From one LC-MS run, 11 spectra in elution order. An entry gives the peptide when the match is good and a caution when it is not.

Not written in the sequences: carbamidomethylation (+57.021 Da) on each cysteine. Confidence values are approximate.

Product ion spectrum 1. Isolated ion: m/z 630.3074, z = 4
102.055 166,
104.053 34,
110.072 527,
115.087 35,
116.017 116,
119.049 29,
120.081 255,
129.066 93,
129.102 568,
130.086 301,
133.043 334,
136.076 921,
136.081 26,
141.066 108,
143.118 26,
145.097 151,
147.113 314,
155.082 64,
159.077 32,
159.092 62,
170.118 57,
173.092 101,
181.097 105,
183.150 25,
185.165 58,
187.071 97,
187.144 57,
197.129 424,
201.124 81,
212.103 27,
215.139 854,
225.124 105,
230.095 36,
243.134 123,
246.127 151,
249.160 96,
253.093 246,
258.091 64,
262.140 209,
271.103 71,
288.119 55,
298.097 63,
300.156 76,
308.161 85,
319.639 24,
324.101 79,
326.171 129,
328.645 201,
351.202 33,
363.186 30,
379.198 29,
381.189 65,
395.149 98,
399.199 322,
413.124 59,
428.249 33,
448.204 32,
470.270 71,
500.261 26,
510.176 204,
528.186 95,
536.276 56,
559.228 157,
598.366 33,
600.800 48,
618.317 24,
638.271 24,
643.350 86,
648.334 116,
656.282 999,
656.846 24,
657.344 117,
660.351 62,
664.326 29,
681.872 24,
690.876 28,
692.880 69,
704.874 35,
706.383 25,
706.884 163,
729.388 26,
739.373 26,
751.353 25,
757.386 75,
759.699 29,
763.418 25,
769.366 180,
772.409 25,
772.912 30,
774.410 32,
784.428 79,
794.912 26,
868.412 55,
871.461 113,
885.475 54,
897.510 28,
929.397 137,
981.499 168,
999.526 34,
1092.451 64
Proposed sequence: ELTADARELKGELYCLPCHDK, 99%
Share of listed intensity explained: 73%
Source protein: LIM and senescent cell antigen-like-containing domain protein 1 (Lims1, Q99JW4)
Species: Mus musculus
Measured neutral mass: 2517.200 Da
Order not fixed by the main ion series: E1-L2, T3-R7, E8-L9, K10-E12
Matched peaks: {"a(1)+": 102.055, "imm(H)": 110.072, "y(1)-H2O+": 129.102, "y(1)-NH3+": 130.086, "imm(C(cam))": 133.043, "imm(Y)": 136.076, "int. TA-CO": 145.097, "y(1)+": 147.113, "int. TA-H2O": 155.082, "int. AD-CO": 159.077, "int. TA": 173.092, "int. AD": 187.071, "a(2)+": 215.139, "b(2)-H2O+": 225.124, "int. PC-CO": 230.095, "b(2)+": 243.134, "int. HD": 253.093, "int. PC": 258.091, "y(2)+": 262.140, "int. TAD": 288.119, "int. CH": 298.097, "int. GEL": 300.156, "y(5)-H2O++": 319.639, "int. YC": 324.101, "b(3)-H2O+": 326.171, "y(5)++": 328.645, "b(7)++": 379.198, "y(3)-H2O+": 381.189, "int. PCH": 395.149, "y(3)+": 399.199, "int. CHD": 413.124, "int. ELKG": 428.249, "int. AREL": 470.270, "b(9)++": 500.261, "int. PCHD": 510.176, "y(4)+": 559.228, "y(5)-H2O+": 638.271, "b(12)-H2O++": 648.334, "y(5)+": 656.282, "b(12)++": 657.344, "b(13)-H2O++": 704.874, "a(7)+": 729.388, "b(7)-H2O+": 739.373, "y(6)-H2O+": 751.353, "b(7)+": 757.386, "y(6)+": 769.366, "b(8)-H2O+": 868.412, "y(7)+": 929.397, "b(9)-H2O+": 981.499, "y(8)+": 1092.451}

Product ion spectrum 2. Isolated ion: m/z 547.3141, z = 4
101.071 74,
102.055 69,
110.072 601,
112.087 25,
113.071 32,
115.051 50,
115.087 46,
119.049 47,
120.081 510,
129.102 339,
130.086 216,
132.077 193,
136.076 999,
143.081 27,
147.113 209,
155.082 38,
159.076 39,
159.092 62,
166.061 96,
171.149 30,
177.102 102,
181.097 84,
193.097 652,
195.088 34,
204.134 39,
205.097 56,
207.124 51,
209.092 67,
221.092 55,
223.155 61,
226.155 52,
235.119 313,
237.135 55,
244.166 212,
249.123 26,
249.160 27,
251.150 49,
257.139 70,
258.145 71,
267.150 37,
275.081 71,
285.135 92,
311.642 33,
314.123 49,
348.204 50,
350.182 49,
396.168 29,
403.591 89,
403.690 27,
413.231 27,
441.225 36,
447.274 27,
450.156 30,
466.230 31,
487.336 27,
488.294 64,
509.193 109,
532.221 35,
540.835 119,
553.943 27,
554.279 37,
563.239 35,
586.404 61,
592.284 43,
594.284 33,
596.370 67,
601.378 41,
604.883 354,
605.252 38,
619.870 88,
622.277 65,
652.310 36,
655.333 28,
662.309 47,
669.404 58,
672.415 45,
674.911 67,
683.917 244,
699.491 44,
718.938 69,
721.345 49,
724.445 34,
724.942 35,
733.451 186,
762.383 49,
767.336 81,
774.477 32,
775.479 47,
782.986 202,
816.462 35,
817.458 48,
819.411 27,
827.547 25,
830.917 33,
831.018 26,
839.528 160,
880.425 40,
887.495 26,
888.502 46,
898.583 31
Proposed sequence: NCPHIVVGTPGRILALARNK, 99%
Share of listed intensity explained: 38%
Source protein: Spliceosome RNA helicase Ddx39b (Ddx39b, Q9Z1N5)
Species: Mus musculus
Measured neutral mass: 2185.227 Da
Order not fixed by the main ion series: N1-C2, P3-H4, G8-T9, P10-R12, A17-N19
Matched peaks: {"imm(H)": 110.072, "imm(R-NH3)": 112.087, "y(1)-H2O+": 129.102, "y(1)-NH3+": 130.086, "y(1)+": 147.113, "int. VGT": 258.145, "b(2)+": 275.081, "b(5)++": 311.642, "int. PHI": 348.204, "y(11)+++": 403.591, "int. PHIV": 447.274, "y(4)+": 488.294, "b(4)+": 509.193, "a(5)+": 594.284, "y(11)-NH3++": 596.370, "y(5)+": 601.378, "y(11)++": 604.883, "b(5)-NH3+": 605.252, "b(5)+": 622.277, "y(6)+": 672.415, "y(13)-H2O++": 674.911, "y(13)++": 683.917, "b(6)+": 721.345, "y(14)-H2O++": 724.445, "y(14)-NH3++": 724.942, "y(14)++": 733.451, "y(15)-NH3++": 774.477, "y(15)++": 782.986, "y(16)-NH3++": 831.018, "y(16)++": 839.528, "y(8)+": 898.583}

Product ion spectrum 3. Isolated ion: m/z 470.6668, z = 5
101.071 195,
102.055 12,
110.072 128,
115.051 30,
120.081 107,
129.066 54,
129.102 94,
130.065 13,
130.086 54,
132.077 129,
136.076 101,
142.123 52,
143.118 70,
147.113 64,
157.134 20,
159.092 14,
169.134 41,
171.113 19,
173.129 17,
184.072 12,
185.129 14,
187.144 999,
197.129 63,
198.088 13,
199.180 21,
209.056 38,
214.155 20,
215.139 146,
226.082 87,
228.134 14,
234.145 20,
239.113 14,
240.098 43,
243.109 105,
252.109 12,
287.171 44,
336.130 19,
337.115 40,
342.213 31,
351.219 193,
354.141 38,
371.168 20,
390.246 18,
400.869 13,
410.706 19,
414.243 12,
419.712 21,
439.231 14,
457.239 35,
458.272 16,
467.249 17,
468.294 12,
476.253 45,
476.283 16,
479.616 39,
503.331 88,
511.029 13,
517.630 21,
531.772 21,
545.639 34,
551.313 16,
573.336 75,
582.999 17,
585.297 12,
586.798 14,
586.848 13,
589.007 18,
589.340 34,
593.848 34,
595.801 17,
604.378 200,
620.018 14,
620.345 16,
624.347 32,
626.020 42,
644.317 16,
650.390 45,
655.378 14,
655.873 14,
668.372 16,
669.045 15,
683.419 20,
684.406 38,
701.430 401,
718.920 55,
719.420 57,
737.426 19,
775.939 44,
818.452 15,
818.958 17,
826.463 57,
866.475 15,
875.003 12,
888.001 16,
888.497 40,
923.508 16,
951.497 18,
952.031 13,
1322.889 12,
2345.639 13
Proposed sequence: TLNQQLTNHIRESLPTLRSK, 99%
Share of listed intensity explained: 65%
Source protein: Dynamin-2 (Dnm2, P39054)
Species: Mus musculus
Measured neutral mass: 2348.298 Da
Order not fixed by the main ion series: T1-L2, N3-Q4, R11-L14
Matched peaks: {"imm(Q)": 101.071, "imm(E)": 102.055, "imm(H)": 110.072, "y(1)-H2O+": 129.102, "y(1)-NH3+": 130.086, "y(1)+": 147.113, "a(2)+": 187.144, "b(2)-H2O+": 197.129, "b(2)+": 215.139, "int. LN": 228.134, "y(2)+": 234.145, "int. NQ": 243.109, "int. NH": 252.109, "y(6)-H2O++": 342.213, "y(6)++": 351.219, "int. NQQ": 371.168, "y(3)+": 390.246, "b(4)-H2O+": 439.231, "b(4)+": 457.239, "int. TLRS": 458.272, "int. PTLR": 468.294, "y(12)+++": 479.616, "y(4)+": 503.331, "y(13)+++": 517.630, "y(14)+++": 551.313, "b(5)+": 585.297, "y(15)+++": 589.007, "y(15)+++ M+1": 589.340, "y(10)++": 593.848, "y(5)+": 604.378, "y(11)++": 650.390, "y(6)-H2O+": 683.419, "y(6)-NH3+": 684.406, "y(6)+": 701.430, "y(12)++": 718.920, "y(12)++ M+1": 719.420, "y(13)++": 775.939, "y(14)++": 826.463}

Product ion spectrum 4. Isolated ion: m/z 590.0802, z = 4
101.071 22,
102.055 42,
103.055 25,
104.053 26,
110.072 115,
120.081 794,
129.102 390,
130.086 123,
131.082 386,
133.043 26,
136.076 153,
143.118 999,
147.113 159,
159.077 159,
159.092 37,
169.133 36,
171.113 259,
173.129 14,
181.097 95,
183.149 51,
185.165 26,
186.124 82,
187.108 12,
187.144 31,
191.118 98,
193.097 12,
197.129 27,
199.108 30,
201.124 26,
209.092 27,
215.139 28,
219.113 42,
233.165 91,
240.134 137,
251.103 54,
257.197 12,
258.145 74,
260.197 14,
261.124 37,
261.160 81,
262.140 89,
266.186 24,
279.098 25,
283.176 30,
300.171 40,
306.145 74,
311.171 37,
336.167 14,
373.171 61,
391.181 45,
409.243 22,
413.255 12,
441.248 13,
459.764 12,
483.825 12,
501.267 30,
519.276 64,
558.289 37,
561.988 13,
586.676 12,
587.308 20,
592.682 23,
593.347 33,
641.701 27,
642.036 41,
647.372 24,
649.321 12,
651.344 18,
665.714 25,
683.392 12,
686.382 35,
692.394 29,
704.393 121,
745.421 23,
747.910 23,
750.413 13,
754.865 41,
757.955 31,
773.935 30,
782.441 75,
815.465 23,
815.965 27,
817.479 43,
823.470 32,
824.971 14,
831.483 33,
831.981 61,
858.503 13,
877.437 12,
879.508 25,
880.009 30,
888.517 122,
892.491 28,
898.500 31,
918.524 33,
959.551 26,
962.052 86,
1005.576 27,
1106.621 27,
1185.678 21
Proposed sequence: none found
Measured neutral mass: 2356.292 Da

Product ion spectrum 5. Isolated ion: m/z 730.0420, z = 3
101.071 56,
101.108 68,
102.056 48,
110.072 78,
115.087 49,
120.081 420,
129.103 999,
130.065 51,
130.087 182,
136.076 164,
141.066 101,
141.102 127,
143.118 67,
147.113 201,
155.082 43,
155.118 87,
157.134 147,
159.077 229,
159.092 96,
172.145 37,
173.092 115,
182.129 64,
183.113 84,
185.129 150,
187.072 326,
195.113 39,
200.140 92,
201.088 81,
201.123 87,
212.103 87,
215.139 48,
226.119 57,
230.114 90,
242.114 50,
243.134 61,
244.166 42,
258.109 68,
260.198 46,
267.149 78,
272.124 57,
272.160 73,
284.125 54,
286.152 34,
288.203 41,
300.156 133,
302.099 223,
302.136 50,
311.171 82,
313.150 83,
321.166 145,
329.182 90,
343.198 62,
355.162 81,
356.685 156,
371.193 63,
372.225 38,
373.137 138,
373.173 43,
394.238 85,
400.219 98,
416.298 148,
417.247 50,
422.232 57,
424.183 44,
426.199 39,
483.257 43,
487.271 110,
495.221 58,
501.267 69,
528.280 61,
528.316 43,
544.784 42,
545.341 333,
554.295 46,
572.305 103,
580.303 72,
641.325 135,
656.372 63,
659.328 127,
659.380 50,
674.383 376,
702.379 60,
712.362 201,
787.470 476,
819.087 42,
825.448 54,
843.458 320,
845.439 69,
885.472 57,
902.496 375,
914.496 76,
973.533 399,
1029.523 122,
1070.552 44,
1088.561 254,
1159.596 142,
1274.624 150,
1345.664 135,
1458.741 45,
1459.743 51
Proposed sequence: KAEATASALADADADLEERLK, 99%
Share of listed intensity explained: 81%
Source protein: Charged multivesicular body protein 2a (Chmp2a, Q9DB34)
Species: Mus musculus
Measured neutral mass: 2187.104 Da
Order not fixed by the main ion series: K1-A2, S7-A8
Matched peaks: {"a(1)+": 101.108, "imm(E)": 102.056, "y(1)-H2O+": 129.103, "y(1)-NH3+": 130.087, "int. AS-H2O": 141.066, "y(1)+": 147.113, "int. AT-H2O": 155.082, "int. AL-CO": 157.134, "int. AS": 159.077, "a(2)+": 172.145, "int. AT": 173.092, "b(2)-H2O+": 182.129, "b(2)-NH3+": 183.113, "int. AL": 185.129, "int. AD": 187.072, "b(2)+": 200.140, "int. AE": 201.088, "int. ASA-H2O": 212.103, "int. LE-CO": 215.139, "int. ASA": 230.114, "int. LE": 243.134, "int. ADA": 258.109, "y(2)+": 260.198, "int. AEA": 272.124, "int. SAL": 272.160, "int. EAT-H2O": 284.125, "int. ER": 286.152, "int. LAD": 300.156, "int. DAD": 302.099, "int. EAT": 302.136, "b(3)-H2O+": 311.171, "b(7)-H2O++": 321.166, "b(3)+": 329.182, "int. ASAL": 343.198, "b(8)-H2O++": 356.685, "int. ALAD": 371.193, "a(4)+": 372.225, "int. ADAD": 373.137, "int. AEAT": 373.173, "y(6)++": 394.238, "b(4)+": 400.219, "y(3)+": 416.298, "b(9)++": 422.232, "b(5)-H2O+": 483.257, "y(8)++": 487.271, "b(5)+": 501.267, "int. LEER": 528.280, "y(4)-NH3+": 528.316, "y(9)++": 544.784, "y(4)+": 545.341, "b(6)-H2O+": 554.295, "b(6)+": 572.305, "y(10)++": 580.303, "b(7)-H2O+": 641.325, "y(5)-H2O+": 656.372, "y(5)+": 674.383, "b(8)-H2O+": 712.362, "y(6)+": 787.470, "b(9)-H2O+": 825.448, "b(9)+": 843.458, "y(7)-NH3+": 885.472, "y(7)+": 902.496, "b(10)+": 914.496, "y(8)+": 973.533, "b(11)+": 1029.523, "y(9)-H2O+": 1070.552, "y(9)+": 1088.561, "y(10)+": 1159.596, "y(11)+": 1274.624, "y(12)+": 1345.664, "y(13)+": 1458.741, "y(13)+ M+1": 1459.743}

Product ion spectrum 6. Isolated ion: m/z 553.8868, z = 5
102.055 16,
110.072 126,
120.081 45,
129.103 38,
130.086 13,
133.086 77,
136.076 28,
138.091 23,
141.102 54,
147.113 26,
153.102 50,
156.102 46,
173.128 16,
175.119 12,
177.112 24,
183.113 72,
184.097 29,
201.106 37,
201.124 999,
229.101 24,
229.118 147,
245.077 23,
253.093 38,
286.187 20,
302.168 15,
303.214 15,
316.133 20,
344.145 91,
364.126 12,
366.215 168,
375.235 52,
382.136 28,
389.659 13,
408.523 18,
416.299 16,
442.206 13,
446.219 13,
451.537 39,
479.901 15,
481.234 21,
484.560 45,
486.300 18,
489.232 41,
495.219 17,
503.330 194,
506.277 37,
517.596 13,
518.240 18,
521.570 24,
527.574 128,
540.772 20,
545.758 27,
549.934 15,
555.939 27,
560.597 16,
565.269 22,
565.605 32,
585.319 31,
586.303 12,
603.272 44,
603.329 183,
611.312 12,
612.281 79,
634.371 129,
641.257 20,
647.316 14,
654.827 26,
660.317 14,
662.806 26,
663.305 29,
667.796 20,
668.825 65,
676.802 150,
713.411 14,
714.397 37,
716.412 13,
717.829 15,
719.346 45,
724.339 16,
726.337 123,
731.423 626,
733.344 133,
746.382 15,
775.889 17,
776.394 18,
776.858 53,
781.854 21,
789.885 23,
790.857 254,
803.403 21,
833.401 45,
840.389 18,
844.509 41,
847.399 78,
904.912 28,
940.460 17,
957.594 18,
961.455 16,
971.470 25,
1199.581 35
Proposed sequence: DLDIFDRVGHSTAHDEIIPMSIRK, 90%
Share of listed intensity explained: 53%
Source protein: Malectin (Mlec, Q6ZQI3)
Species: Mus musculus
Measured neutral mass: 2764.398 Da
Order not fixed by the main ion series: D1-L2, I4-D15
Matched peaks: {"imm(E)": 102.055, "imm(H)": 110.072, "imm(F)": 120.081, "y(1)-H2O+": 129.103, "y(1)-NH3+": 130.086, "y(1)+": 147.113, "int. PM-CO": 201.106, "a(2)+": 201.124, "int. PM": 229.101, "b(2)+": 229.118, "int. DE": 245.077, "int. HD": 253.093, "y(2)-NH3+": 286.187, "y(2)+": 303.214, "int. PMS": 316.133, "b(3)+": 344.145, "int. HDE-H2O": 364.126, "y(6)++": 366.215, "int. HDE": 382.136, "y(3)+": 416.299, "y(4)-NH3+": 486.300, "int. HDEI": 495.219, "y(4)+": 503.330, "b(15)+++": 560.597, "int. PMSIR": 585.319, "y(5)+": 634.371, "y(6)-H2O+": 713.411, "y(6)-NH3+": 714.397, "y(6)+": 731.423, "b(15)++": 840.389, "y(7)+": 844.509, "b(16)++": 904.912, "y(8)+": 957.594, "b(17)++": 961.455}

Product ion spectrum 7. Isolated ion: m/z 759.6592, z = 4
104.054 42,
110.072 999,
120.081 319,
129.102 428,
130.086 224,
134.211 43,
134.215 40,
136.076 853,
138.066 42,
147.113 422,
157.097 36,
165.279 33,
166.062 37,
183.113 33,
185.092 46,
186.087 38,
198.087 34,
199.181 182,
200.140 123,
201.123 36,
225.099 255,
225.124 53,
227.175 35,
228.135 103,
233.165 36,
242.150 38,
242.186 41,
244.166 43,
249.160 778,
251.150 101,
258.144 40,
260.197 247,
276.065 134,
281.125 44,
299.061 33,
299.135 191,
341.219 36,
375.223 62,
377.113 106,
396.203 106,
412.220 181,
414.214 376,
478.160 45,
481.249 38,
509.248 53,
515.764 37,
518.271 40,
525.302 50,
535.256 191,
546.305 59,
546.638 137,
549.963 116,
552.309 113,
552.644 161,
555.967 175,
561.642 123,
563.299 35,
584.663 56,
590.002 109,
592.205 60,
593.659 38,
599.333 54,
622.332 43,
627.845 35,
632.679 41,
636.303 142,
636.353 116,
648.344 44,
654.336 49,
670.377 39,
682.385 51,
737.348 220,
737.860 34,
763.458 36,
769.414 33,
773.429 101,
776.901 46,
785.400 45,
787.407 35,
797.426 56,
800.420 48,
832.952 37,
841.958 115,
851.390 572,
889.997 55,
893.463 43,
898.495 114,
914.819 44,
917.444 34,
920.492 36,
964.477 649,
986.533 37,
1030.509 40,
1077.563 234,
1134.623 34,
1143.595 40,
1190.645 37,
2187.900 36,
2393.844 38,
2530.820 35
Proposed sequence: YIHSANVLHRDLKPSNLLLNTTCDLK, 50% or YIHSANVLHRDLKPSNLLINTTCDLK, 50%
Leucine and isoleucine cannot be told apart here.
Measured neutral mass: 3034.608 Da
Matched peaks under the best match: {"imm(H)": 110.072, "y(1)-H2O+": 129.102, "y(1)-NH3+": 130.086, "imm(Y)": 136.076, "y(1)+": 147.113, "int. PS-CO": 157.097, "int. PS": 185.092, "int. AN": 186.087, "int. LL-CO": 199.181, "int. NL-CO": 200.140, "int. HS": 225.099, "int. LL": 227.175, "int. NL": 228.135, "y(2)-H2O+": 242.186, "a(2)+": 249.160, "int. IH": 251.150, "y(2)+": 260.197, "int. CD": 276.065, "int. PSN-H2O": 281.125, "int. PSN": 299.135, "int. NLL": 341.219, "y(3)+": 375.223, "int. TCD": 377.113, "b(3)-H2O+": 396.203, "int. PSNL": 412.220, "b(3)+": 414.214, "int. TTCD": 478.160, "b(9)++": 518.271, "int. PSNLL": 525.302, "y(4)+": 535.256, "y(5)+": 636.303, "y(6)+": 737.348, "b(7)+": 785.400, "y(14)-NH3++": 800.420, "y(7)+": 851.390, "y(24)+++": 920.492, "y(8)+": 964.477, "y(9)+": 1077.563, "y(10)+": 1190.645}

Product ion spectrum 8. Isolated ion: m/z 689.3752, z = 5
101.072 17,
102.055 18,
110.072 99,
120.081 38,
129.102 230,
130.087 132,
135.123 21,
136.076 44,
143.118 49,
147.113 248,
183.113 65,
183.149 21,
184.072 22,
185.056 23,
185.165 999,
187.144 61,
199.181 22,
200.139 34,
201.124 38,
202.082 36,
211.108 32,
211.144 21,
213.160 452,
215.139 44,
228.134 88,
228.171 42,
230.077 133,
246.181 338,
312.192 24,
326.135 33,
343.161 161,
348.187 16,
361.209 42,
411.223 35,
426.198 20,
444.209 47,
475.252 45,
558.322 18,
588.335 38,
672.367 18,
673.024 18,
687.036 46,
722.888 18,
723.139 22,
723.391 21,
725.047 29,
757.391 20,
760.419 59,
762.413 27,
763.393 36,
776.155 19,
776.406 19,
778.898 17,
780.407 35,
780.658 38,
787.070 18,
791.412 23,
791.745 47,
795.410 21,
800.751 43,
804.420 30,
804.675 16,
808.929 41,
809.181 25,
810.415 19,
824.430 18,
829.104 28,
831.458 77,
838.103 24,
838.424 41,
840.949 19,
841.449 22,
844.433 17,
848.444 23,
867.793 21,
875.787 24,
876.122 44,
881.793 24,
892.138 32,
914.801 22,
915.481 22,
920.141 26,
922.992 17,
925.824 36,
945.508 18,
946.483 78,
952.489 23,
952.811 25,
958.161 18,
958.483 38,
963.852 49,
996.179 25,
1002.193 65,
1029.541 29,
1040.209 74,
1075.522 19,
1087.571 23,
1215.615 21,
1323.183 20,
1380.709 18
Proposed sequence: LVINDLTYHVRPPKRDLLSHEDAATLNDVK, 90%
Share of listed intensity explained: 67%
Source protein: Calcium uniporter protein, mitochondrial (Mcu, Q3UMR5)
Species: Mus musculus
Measured neutral mass: 3441.840 Da
Order not fixed by the main ion series: L1-V2, I3-L6, Y8-D16, L17-H20, A24-T25
Matched peaks: {"imm(E)": 102.055, "imm(H)": 110.072, "y(1)-H2O+": 129.102, "y(1)-NH3+": 130.087, "imm(Y)": 136.076, "y(1)+": 147.113, "int. LS-H2O": 183.113, "a(2)+": 185.165, "int. LT-CO": 187.144, "int. IN-CO": 200.139, "int. LS": 201.124, "int. ND-CO": 202.082, "b(2)+": 213.160, "int. LT": 215.139, "int. IN": 228.134, "y(2)-H2O+": 228.171, "int. ND": 230.077, "y(2)+": 246.181, "int. IND": 343.161, "y(3)+": 361.209, "int. NDLT": 444.209, "y(4)+": 475.252, "y(5)+": 588.335, "y(7)+": 760.419, "y(14)++": 763.393, "y(8)+": 831.458, "y(23)+++": 892.138, "b(8)-NH3+": 915.481, "y(24)+++": 925.824, "y(9)+": 946.483, "y(10)+": 1075.522}

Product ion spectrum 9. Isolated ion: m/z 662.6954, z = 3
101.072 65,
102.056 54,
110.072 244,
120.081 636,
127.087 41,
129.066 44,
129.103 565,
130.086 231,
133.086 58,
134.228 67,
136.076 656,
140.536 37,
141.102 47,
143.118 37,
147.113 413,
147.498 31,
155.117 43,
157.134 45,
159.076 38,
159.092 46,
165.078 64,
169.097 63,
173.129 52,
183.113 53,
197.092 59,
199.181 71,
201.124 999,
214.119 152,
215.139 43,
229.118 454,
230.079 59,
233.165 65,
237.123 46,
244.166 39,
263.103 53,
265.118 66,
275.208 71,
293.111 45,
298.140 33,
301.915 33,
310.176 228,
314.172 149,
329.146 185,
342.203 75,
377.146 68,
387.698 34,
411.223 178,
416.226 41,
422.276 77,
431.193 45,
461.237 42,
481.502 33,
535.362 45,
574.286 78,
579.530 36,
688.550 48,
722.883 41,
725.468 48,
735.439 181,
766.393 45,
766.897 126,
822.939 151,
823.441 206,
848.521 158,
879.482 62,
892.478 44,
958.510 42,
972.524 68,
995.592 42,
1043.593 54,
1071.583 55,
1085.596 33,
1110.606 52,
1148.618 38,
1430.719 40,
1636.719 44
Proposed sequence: DLILSPRSVAGGFVYTYK, 90%
Share of listed intensity explained: 59%
Source protein: Splicing factor 3B subunit 3 (Sf3b3, Q921M3)
Species: Mus musculus
Measured neutral mass: 1985.064 Da
Order not fixed by the main ion series: D1-L2, P6-V14
Matched peaks: {"int. AG-CO": 101.072, "imm(F)": 120.081, "int. AG": 129.066, "y(1)-H2O+": 129.103, "y(1)-NH3+": 130.086, "imm(Y)": 136.076, "y(1)+": 147.113, "a(2)+": 201.124, "b(2)+": 229.118, "int. YT-CO": 237.123, "int. YT": 265.118, "y(2)+": 310.176, "b(3)+": 342.203, "y(3)+": 411.223, "y(4)+": 574.286, "y(13)++": 722.883, "y(14)++": 766.393, "y(15)++": 822.939, "y(15)++ M+1": 823.441, "y(16)++": 879.482}

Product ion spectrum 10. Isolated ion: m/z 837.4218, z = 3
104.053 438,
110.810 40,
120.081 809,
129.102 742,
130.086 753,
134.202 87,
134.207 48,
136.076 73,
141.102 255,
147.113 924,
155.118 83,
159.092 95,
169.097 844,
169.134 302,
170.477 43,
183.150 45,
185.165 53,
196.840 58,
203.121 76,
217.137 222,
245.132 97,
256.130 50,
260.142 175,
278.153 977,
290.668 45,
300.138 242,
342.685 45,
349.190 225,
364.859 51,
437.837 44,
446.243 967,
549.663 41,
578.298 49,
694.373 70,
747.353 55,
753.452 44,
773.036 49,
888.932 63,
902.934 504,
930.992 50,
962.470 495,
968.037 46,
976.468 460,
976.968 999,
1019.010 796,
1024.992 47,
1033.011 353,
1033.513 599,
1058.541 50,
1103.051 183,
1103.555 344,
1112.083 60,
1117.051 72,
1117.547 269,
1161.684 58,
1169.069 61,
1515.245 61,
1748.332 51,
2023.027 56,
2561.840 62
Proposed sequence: LMFEELRNACRGGGVGGFLPAMK, 90%
Share of listed intensity explained: 72%
Source protein: RNA-splicing ligase RtcB homolog (Rtcb, Q99LF4)
Species: Mus musculus
Measured neutral mass: 2509.244 Da
Order not fixed by the main ion series: L1-M2, F3-E5, L6-N8, A9-G17
Matched peaks: {"imm(M)": 104.053, "imm(F)": 120.081, "y(1)-H2O+": 129.102, "y(1)-NH3+": 130.086, "int. PA-CO": 141.102, "y(1)+": 147.113, "int. PA": 169.097, "a(2)+": 217.137, "b(2)+": 245.132, "y(2)-H2O+": 260.142, "y(2)+": 278.153, "int. PAM": 300.138, "y(3)+": 349.190, "y(4)+": 446.243, "b(17)++": 902.934, "y(18)++": 930.992, "b(18)++": 976.468, "b(18)++ M+1": 976.968, "b(19)++": 1033.011, "b(8)+": 1033.513, "b(21)++": 1117.051}

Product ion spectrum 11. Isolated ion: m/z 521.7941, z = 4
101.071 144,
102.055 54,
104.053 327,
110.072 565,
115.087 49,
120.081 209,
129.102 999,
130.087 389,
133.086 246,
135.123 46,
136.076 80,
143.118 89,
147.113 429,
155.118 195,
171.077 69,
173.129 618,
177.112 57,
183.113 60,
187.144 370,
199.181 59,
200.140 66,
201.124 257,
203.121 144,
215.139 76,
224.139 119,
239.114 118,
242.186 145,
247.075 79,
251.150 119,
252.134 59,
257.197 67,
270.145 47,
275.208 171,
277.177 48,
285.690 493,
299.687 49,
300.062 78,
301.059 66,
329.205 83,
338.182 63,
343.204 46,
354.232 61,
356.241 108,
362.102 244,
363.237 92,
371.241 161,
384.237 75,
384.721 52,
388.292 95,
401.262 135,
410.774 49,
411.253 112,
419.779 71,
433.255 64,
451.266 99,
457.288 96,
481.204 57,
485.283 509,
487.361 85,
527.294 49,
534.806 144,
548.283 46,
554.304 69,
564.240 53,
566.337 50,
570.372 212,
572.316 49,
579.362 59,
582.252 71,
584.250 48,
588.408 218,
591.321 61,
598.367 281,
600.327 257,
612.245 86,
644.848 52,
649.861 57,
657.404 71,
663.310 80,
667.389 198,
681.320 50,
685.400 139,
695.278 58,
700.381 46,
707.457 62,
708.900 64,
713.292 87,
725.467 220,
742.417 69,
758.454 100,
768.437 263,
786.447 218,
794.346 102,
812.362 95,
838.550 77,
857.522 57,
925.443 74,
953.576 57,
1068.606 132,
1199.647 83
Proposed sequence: TLRNLSTVMDDIHTVLKK, 99%
Share of listed intensity explained: 69%
Source protein: Cell division cycle and apoptosis regulator protein 1 (Ccar1, Q8CH18)
Species: Mus musculus
Measured neutral mass: 2083.147 Da
Order not fixed by the main ion series: T1-L2
Matched peaks: {"imm(M)": 104.053, "imm(H)": 110.072, "y(1)-H2O+": 129.102, "y(1)-NH3+": 130.087, "y(1)+": 147.113, "int. LS-CO": 173.129, "int. LS-H2O": 183.113, "a(2)+": 187.144, "int. LS": 201.124, "b(2)+": 215.139, "int. HT": 239.114, "int. LK": 242.186, "int. MD": 247.075, "int. IH": 251.150, "y(2)-H2O+": 257.197, "y(2)+": 275.208, "b(5)++": 299.687, "int. HTV": 338.182, "b(6)++": 343.204, "y(6)-H2O++": 354.232, "int. MDD": 362.102, "y(6)++": 363.237, "b(3)+": 371.241, "int. LRN": 384.237, "b(7)-H2O++": 384.721, "y(3)+": 388.292, "y(7)-H2O++": 410.774, "y(7)++": 419.779, "int. IHTV": 451.266, "a(4)+": 457.288, "int. DDIH": 481.204, "b(4)+": 485.283, "y(4)+": 487.361, "y(9)++": 534.806, "a(5)+": 570.372, "y(5)+": 588.408, "y(10)-H2O++": 591.321, "b(5)+": 598.367, "y(10)++": 600.327, "y(11)++": 649.861, "a(6)+": 657.404, "b(6)-H2O+": 667.389, "b(6)+": 685.400, "y(12)++": 700.381, "y(6)-H2O+": 707.457, "y(6)+": 725.467, "a(7)+": 758.454, "b(7)-H2O+": 768.437, "b(7)+": 786.447, "y(7)+": 838.550, "y(8)+": 953.576, "y(9)+": 1068.606, "y(10)+": 1199.647}

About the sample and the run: Sample: Mus musculus. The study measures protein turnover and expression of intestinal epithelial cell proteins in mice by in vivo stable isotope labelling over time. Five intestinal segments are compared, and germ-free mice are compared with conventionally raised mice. Protease: trypsin. Which fragmentation method? HCD.